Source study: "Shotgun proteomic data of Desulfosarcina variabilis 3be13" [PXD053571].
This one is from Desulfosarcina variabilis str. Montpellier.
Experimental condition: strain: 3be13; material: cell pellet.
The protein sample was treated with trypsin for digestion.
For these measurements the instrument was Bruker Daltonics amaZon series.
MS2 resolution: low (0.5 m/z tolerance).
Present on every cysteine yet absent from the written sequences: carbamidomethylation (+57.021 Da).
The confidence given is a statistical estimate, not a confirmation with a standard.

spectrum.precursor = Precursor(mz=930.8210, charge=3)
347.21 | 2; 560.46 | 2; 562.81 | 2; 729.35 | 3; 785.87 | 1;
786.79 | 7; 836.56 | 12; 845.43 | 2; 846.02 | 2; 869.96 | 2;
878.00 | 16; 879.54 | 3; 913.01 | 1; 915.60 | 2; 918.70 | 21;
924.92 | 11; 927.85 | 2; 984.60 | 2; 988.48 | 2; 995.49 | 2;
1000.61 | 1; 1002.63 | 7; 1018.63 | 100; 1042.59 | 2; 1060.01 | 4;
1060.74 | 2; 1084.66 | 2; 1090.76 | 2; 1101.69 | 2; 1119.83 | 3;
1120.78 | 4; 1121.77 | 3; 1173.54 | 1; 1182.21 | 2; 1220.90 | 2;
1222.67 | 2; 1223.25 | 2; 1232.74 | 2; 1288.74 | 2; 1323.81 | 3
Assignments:
1018.63,y(9)
1119.83,y(10)
560.46,y(10)^2+
1220.90,y(11)
995.49,y(19)^2+
1060.01,y(20)^2+
915.60,b(8)
1002.63,b(9)
729.35,b(14)^2+
878.00,b(17)-H2O^2+
836.56,b(16)^2+ or y(16)-H2O^2+
924.92,precursor-H2O^3+
Ranked matches:
  TDITLEELSVVADAITTPYQAIVEAK | strong, 90%
Modified residues: none; Monoisotopic mass: 2789.4586 Da; Precursor mass error: -6.2 ppm; Matched intensity: 67%; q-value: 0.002; Protein match: Dehydrogenase (DSCO28_32420, A0A5K7ZN07); Location: 147-172; Residues the ladder does not order: T1-E6, V10-A14, P18-K26